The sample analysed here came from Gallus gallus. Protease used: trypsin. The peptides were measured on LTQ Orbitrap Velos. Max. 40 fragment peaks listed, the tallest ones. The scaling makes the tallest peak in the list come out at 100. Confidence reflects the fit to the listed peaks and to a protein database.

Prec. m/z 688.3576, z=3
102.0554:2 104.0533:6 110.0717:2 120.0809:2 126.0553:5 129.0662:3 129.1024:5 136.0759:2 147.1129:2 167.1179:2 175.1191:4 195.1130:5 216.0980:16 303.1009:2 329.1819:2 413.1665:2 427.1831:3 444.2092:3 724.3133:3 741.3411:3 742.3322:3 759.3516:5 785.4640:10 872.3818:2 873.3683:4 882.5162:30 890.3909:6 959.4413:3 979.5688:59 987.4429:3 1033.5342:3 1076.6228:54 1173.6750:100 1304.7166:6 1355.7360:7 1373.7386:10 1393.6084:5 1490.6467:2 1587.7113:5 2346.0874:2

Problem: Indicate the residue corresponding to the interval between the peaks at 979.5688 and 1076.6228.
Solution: Delta = 97.0540; match: proline (P) (residue mass 97.0528).

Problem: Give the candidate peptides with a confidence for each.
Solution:
  TNLDESVMPPPPPQTGVKR | almost certain

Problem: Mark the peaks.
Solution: y1 = 175.1191, y7 = 785.4640, y8 = 882.5162, y9 = 979.5688, y10 = 1076.6228, y11 = 1173.6750, y12 = 1304.7166, b2 = 216.0980, b3 = 329.1819, b4 = 444.2092, b7 = 759.3516, b8 = 890.3909, b9 = 987.4429, b4-NH3 = 427.1831, b7-H2O = 741.3411, b7-NH3 = 742.3322, b8-H2O = 872.3818, b8-NH3 = 873.3683, PP-CO internal = 167.1179, PP internal = 195.1130, immonium E = 102.0554, immonium M = 104.0533

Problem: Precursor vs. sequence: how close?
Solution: From the calculated m/z, 688.3579, an error of -0.4 ppm follows.

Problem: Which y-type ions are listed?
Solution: y1, y7, y8, y9, y10, y11 and y12.